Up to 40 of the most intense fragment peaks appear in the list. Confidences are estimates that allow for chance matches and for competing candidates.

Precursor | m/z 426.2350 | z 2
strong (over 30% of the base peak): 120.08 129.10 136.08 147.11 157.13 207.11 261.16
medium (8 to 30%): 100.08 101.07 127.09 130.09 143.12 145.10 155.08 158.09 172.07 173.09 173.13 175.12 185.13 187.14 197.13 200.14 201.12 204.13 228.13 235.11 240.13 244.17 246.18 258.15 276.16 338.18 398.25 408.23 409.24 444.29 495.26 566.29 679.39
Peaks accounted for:
  147.11 y_1 +K
  204.13 y_2 +G
  261.16 y_3 +G
  408.23 y_4 +F
  495.26 y_5 +S
  566.29 y_6 +A
  679.39 y_7 +I
  173.09 b_2 +AT
  129.10 y_1-H2O
  130.09 y_1-NH3
  155.08 b_2-H2O
  145.10 a_2
  120.08 immonium F
Plausible peptides:
#1 ATIASFGGK - 99%
Molecular formula: C38H62N10O12
Error: +0.7 ppm
Explained intensity: 38%
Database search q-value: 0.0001
Protein match: S-formylglutathione hydrolase (NCU00173, Q7RXB4)
Position in protein: 80-88
Measured neutral mass: 850.455 Da
Order not shown by the fragments: A1-T2

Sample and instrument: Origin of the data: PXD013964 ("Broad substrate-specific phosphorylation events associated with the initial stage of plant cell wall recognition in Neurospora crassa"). The sample material stems from Neurospora crassa. Digestion of the proteins employed trypsin. MS used: Q Exactive.